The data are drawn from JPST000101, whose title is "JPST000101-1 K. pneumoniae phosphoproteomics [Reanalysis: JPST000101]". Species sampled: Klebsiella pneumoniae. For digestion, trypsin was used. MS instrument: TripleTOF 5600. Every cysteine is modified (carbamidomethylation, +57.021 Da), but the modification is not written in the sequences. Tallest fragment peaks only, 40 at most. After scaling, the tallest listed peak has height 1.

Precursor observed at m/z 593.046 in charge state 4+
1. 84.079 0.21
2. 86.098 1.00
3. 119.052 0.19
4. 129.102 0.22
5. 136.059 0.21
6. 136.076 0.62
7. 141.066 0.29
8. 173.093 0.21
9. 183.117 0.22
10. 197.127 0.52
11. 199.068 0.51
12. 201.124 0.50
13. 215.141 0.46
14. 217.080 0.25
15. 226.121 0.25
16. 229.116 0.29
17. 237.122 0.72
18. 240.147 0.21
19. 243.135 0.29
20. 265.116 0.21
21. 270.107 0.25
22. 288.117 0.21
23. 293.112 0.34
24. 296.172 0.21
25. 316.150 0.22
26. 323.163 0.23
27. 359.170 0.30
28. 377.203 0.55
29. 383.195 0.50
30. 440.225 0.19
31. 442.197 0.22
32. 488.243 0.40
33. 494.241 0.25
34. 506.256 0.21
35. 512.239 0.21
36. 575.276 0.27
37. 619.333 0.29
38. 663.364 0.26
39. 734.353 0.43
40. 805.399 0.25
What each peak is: {"377.203": "y3", "619.333": "y5", "805.399": "y7", "243.135": "b2", "129.102": "y1-H2O", "488.243": "y4-H2O", "359.170": "y6-NH3++", "383.195": "b4-H2O", "512.239": "b5-H2O", "215.141": "a2", "173.093": "int AT", "201.124": "int SL", "293.112": "int YE", "316.150": "int SEV", "86.098": "L/I immonium", "136.076": "Y immonium"}
Sequence: ELASEVGSLLTYEATADLETEK, probability 0.60
Measured neutral mass: 2368.155 Da